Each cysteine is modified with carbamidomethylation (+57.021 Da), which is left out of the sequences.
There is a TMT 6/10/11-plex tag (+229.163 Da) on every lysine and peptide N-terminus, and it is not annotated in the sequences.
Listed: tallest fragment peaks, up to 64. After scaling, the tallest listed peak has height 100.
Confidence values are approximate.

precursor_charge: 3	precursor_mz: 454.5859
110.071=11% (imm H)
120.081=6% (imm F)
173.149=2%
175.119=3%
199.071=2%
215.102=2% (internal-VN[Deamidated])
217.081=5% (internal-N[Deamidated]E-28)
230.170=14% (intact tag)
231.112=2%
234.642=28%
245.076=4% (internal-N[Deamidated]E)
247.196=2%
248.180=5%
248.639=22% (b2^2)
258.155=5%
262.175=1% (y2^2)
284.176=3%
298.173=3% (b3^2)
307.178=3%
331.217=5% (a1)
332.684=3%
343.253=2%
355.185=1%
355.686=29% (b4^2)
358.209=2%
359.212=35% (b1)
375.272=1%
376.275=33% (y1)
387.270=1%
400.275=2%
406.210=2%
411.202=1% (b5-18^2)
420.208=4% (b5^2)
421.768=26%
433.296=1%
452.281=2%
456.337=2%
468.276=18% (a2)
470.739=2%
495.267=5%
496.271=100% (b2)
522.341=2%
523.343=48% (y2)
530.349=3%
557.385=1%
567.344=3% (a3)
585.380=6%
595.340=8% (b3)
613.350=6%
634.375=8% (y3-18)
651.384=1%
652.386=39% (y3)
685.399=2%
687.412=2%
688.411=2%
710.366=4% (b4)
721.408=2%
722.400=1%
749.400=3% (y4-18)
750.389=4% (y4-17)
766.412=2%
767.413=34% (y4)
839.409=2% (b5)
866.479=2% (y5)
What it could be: {"EHVN[Deamidated]EFK": "99%"}
Mods: deamidation on N4 | Chemical formula: C56[13C]8H98N12[15N]2O18 | Intensity explained: 77% | Backbone bonds with an ion: 6 of 6 | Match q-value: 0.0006 | From protein: UTP--glucose-1-phosphate uridylyltransferase (CTHT_0053750, G0SBJ0) | Neutral mass: 1360.736 Da

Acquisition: Sample source (organism): Thermochaetoides thermophila. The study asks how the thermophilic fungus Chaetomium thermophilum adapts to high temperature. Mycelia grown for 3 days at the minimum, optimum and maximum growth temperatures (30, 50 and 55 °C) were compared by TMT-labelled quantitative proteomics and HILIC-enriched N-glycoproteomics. Sample conditions: strain: CGMCC 3.17990; material: mycelium; medium: CCM medium; time: 3 days growth; temperature: 30, 50 and 55 °C mixed in one TMT set; fraction: 2. Proteins were cut into peptides with trypsin. The measurements used Q Exactive Plus as the mass spectrometer and HCD for fragmentation.